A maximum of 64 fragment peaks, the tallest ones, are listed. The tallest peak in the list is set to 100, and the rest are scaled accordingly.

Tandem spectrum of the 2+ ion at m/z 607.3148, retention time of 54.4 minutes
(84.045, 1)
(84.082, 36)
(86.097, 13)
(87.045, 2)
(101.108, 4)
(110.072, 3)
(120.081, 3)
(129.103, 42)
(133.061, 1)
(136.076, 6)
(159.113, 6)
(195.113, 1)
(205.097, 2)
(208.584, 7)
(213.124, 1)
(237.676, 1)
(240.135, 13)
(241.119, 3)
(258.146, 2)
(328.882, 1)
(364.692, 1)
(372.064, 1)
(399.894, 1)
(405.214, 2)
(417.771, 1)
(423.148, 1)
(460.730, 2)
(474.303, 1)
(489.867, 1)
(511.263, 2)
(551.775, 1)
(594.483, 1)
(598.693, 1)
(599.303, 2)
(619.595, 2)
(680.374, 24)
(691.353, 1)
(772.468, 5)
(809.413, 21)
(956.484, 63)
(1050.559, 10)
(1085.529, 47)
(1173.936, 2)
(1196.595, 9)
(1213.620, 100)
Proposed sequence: KEFEGATLRY (0.85); alternatively KEFEEFTRK (0.05)
Precursor mass error: +1.0 ppm
Intensity explained: 75%
Bond coverage: 4 of 9
Explained peaks for the leading candidate: imm(E-H2O) at 84.045 | imm(K-NH3) at 84.082 | imm(L/I) at 86.097 | a1 at 101.108 | imm(F) at 120.081 | imm(Y) at 136.076 | b2-H2O at 240.135 | b2-NH3 at 241.119 | b2 at 258.146 | b3 at 405.214 | y6 at 680.374 | y7 at 809.413 | y8 at 956.484 | y9 at 1085.529 | prec at 1213.620

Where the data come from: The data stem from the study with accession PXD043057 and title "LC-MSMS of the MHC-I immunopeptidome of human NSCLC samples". Organism(s): Homo sapiens. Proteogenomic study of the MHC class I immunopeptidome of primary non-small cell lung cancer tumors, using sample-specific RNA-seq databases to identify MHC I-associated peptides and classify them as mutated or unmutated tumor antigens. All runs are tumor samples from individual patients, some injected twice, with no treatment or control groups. Recorded for this sample: material: lung tumor tissue; clinical group: non-small cell lung carcinoma; extract: MHC class I immunoprecipitation (W6/32), eluted peptides. Protease digestion: not performed. The instrument used was orbitrap.